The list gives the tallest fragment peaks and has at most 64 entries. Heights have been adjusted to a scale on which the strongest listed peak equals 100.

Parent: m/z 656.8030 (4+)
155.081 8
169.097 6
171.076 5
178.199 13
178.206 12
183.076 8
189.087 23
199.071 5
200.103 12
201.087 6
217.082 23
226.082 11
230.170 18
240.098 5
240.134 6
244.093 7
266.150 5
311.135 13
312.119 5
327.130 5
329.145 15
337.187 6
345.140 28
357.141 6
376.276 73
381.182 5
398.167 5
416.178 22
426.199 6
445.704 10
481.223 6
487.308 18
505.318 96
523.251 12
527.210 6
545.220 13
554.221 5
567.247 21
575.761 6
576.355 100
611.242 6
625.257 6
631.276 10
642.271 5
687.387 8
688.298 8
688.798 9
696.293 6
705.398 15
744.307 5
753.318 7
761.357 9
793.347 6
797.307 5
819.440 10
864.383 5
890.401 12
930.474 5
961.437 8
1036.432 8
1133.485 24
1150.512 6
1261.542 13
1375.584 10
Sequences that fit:
#1 SEQAEPPAAADTHEAGDQNEAEK(+229.16) | confident
Modified residues: a TMT 6/10/11-plex tag on K23
Monoisotopic mass: 2623.1837 Da
Error: -0.3 ppm
Order not shown by the fragments: S1-E2, P7-Q18
Assignments: 376.276 is y(1)+, 505.318 is y(2)+, 576.355 is y(3)+, 705.398 is y(4)+, 819.440 is y(5)+, 217.082 is b(2)+, 345.140 is b(3)+, 416.178 is b(4)+, 545.220 is b(5)+, 642.271 is b(6)+, 487.308 is y(2)-H2O+, 687.387 is y(4)-H2O+, 930.474 is y(6)-NH3+, 523.251 is y(7)-NH3++, 199.071 is b(2)-H2O+, 327.130 is b(3)-H2O+, 398.167 is b(4)-H2O+, 527.210 is b(5)-H2O+, 189.087 is a(2)+, 169.097 is int PA, 183.076 is int AE-H2O, 200.103 is int QA, 201.087 is int AE, 240.134 is int PAA, 244.093 is int DQ, 266.150 is int PPA, 311.135 is int EQA-H2O, 329.145 is int EQA, 337.187 is int PPAA, 426.199 is int QAEP, 230.170 is cleaved tag

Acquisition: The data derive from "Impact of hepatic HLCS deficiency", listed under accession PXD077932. Biological source: Mus musculus. Sample conditions: run type: fraction series; material: liver; genotype: Hlcs floxed; time: 24 h fasted; tmt mix: eGFP-injected control and iCre-injected Hlcs liver knockout; fraction: 6. Cleaved with trypsin. Acquisition details: instrument Orbitrap Fusion Lumos, fragmentation HCD.